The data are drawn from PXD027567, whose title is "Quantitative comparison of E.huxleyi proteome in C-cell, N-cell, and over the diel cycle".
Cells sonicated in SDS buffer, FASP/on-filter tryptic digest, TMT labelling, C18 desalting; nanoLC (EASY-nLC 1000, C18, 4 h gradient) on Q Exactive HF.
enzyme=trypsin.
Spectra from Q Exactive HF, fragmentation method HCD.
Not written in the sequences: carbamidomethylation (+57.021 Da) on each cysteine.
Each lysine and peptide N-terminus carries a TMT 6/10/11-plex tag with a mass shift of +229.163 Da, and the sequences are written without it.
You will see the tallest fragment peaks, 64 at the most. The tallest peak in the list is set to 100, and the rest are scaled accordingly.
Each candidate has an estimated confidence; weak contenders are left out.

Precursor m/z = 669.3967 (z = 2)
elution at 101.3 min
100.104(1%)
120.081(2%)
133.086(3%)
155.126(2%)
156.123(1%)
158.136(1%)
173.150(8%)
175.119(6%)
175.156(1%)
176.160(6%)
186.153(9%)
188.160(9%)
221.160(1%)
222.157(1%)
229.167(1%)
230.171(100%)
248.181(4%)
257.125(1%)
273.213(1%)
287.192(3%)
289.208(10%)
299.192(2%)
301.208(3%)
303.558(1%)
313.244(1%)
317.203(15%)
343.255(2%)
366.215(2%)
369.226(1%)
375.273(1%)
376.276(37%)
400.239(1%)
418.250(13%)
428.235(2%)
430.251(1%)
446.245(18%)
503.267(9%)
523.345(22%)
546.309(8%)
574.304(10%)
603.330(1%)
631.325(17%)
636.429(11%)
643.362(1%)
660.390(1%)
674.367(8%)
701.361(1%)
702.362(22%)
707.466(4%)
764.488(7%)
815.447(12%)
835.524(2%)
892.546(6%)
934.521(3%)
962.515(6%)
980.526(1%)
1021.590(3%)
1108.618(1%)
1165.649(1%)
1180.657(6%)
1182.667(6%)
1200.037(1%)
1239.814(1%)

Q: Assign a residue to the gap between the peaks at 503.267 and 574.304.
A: Between the peaks lies a gap of 71.037, matching alanine (A), for which the residue mass is 71.037.

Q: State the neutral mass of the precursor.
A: In daltons, 1336.779, from (m/z − 1.00728) × 2.

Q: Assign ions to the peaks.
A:
y1: 376.28
y2: 523.35
y3: 636.43
y4: 707.47
y5: 764.49
y6: 835.52
y7: 892.55
y8: 1021.59
b1: 317.20
b2: 446.25
b3: 503.27
b4: 574.30
b5: 631.33
b6: 702.36
b7: 815.45
b8: 962.52
b2-H2O: 428.24
a1: 289.21
a2: 418.25
a4: 546.31
a5: 603.33
a6: 674.37
a8: 934.52
prec-H2O²⁺: 660.39
internal GAGA: 257.13
immonium F: 120.08
intact tag: 230.17

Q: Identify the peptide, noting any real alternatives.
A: SEGAGALFK (very high, 99%)